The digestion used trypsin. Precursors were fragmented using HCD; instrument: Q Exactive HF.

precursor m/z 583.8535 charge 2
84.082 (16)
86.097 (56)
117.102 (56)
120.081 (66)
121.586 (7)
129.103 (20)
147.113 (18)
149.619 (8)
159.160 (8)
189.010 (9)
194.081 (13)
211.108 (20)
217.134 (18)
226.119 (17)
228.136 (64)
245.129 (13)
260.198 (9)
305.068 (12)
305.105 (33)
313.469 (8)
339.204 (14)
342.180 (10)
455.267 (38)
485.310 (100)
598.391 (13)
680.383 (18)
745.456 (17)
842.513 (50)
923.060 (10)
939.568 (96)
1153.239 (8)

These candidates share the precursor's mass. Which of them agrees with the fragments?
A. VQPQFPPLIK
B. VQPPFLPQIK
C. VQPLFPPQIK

B, which is VQPPFLPQIK.

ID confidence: almost certain, 99%
Annotated peaks: y4 = 485.310 | y8 = 939.568 | imm F = 120.081 | b2 = 228.136 | imm L/I = 86.097 | y7 = 842.513 | internal PPFL = 455.267 | b2-NH3 = 211.108 | y1-H2O = 129.103 | internal PPFLPQ = 680.383 | y1 = 147.113 | internal PF-CO = 217.134 | y6 = 745.456 | internal QP = 226.119 | imm K-NH3 = 84.082 | internal LPQ = 339.204 | internal PF = 245.129 | y5 = 598.391 | internal PPF = 342.180 | y2 = 260.198